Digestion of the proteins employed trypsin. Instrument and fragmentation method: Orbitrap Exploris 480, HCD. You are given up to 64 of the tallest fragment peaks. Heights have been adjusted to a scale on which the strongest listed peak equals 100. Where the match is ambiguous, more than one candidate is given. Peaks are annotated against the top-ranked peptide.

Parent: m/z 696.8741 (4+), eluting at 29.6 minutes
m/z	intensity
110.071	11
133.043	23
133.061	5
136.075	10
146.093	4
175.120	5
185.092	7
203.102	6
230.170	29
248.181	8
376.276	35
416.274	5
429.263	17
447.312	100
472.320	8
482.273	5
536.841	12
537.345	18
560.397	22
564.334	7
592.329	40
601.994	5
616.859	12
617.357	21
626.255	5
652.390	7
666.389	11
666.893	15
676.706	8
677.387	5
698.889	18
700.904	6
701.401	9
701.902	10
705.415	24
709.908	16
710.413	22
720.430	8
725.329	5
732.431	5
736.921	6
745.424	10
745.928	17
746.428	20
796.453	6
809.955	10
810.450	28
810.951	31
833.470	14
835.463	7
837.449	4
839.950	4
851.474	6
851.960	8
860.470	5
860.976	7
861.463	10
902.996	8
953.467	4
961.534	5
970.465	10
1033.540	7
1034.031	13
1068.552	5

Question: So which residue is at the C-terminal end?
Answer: That is lysine (K).

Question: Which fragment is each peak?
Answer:
mz,ion
133.043,immonium C(cam)
230.170,whole tag
376.276,y1
416.274,b2
447.312,y2
472.320,b5 2+
536.841,b6 2+
560.397,y3
616.859,b7 2+
666.389,b8 2+
666.893,b8 2+ M+1
700.904,b9-H2O 2+
701.401,b9-NH3 2+
701.902,b9-NH3 2+ M+1
709.908,b9 2+
710.413,b9 2+ M+1
720.430,y4
736.921,b10-NH3 2+
745.424,b10 2+
745.928,b10 2+ M+1
746.428,b10 2+ M+2
809.955,b11 2+
835.463,y5
851.474,b12-H2O 2+
851.960,b12-NH3 2+
860.470,b12 2+
860.976,b12 2+ M+1

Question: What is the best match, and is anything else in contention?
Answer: (+229.16)-SVGK(+229.16)IEC(+57.02)VSAETTEDC(+57.02)IAK(+229.16), 99%

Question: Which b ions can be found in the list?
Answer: b2, b5, b6, b7, b8, b9, b10, b11 and b12.

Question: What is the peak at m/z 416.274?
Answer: It is b2 at m/z 416.274: the first 2 residues (SV), charge 1+.

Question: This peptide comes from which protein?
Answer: Serotransferrin (TF, P02787), residues 381 to 399.